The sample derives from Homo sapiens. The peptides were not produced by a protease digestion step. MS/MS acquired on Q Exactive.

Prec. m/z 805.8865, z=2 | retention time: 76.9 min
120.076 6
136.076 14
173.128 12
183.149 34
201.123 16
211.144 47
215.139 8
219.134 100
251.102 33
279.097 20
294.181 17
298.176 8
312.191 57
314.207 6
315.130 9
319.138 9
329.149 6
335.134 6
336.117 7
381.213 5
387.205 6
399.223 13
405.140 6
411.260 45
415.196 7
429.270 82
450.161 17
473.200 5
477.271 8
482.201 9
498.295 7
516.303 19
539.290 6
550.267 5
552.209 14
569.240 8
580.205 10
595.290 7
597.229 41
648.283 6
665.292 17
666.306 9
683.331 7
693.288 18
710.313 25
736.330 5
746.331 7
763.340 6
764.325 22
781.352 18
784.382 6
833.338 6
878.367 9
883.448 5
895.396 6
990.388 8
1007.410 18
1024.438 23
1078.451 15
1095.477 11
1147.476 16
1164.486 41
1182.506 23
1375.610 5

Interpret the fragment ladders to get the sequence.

The uncharged mass of the precursor at m/z 805.8865 (2+) is 1609.758 Da.

y ions, from the C-terminus, starting at water plus a proton (19.018):
y2 219.134: +200.116 = perhaps L/I + S, or T + V (order unknown)
y4 429.270: +210.136 = perhaps L/I + P (order unknown)
y5 516.303: +87.033 = S
Between the last y ion and the whole peptide (MH+): 1094.46 = a gap, left open

Take a proton (1.007) as the start and read the b series from the N-terminus:
b2 279.097: +278.090 = perhaps D + Y, or F + M, or M + M(+15.99) (order unknown)
b3 336.117: +57.020 = G
b4 450.161: +114.044 = N
b5 597.229: +147.068 = F
b6 710.313: +113.084 = L/I
b7 781.352: +71.039 = A
b8 895.396: +114.044 = N
b9 1024.438: +129.042 = E
b10 1095.477: +71.039 = A
b11 1182.506: +87.029 = S

Reading, N- to C-terminus: {278.090}GNFLANEAS{210.136}{200.116} (unresolved stretches are given as masses). Read L as L or I.

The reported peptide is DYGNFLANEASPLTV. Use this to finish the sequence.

278.090 = DY (calculated 278.090)
210.136 = PL (calculated 210.137)
200.116 = TV (calculated 200.116)
Whole peptide: calculated 1609.762 Da, measured 1609.758.

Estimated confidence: 0.99
Peaks accounted for:
- y2, 219.13
- y4, 429.27
- y5, 516.30
- b2, 279.10
- b3, 336.12
- b4, 450.16
- b5, 597.23
- b6, 710.31
- b7, 781.35
- b8, 895.40
- b9, 1024.44
- b10, 1095.48
- b11, 1182.51
- y2-H2O, 201.12
- y3-H2O, 314.21
- y4-H2O, 411.26
- y5-H2O, 498.30
- y9-H2O, 883.45
- b5-NH3, 580.21
- b6-NH3, 693.29
- b7-H2O, 763.34
- b7-NH3, 764.33
- b8-NH3, 878.37
- b9-NH3, 1007.41
- b10-NH3, 1078.45
- b11-H2O, 1164.49
- b13-NH3, 1375.61
- a2, 251.10
- int PL-CO, 183.15
- int PL, 211.14
- int LT, 215.14
- int PLT-H2O, 294.18
- int SPL, 298.18
- int PLT, 312.19
- int ANE, 315.13
- int GNF, 319.14
- int YGN, 335.13
- int SPLT, 399.22
- int YGNF, 482.20
- Y immonium, 136.08